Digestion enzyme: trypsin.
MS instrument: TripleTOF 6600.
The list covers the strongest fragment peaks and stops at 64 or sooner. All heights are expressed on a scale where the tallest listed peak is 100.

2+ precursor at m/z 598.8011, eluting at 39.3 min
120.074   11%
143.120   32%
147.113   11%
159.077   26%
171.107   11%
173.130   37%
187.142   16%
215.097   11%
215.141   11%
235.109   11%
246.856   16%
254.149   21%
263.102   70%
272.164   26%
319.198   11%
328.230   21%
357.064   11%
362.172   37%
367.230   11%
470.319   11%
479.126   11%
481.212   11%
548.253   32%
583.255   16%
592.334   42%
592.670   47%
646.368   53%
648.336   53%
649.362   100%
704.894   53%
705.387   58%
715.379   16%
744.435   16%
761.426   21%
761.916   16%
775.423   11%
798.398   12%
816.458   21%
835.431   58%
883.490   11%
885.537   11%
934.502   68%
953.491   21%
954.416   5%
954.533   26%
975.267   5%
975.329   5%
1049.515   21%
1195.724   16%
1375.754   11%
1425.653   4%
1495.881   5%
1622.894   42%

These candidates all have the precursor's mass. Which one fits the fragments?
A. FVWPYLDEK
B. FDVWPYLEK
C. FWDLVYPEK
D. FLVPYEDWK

B, sequence FDVWPYLEK.

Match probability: 0.99
Annotation:
- 649.36: y5
- 263.10: b2
- 934.50: y7
- 835.43: y6
- 362.17: b3
- 548.25: b4
- 1049.52: y8
- 147.11: y1
- 235.11: a2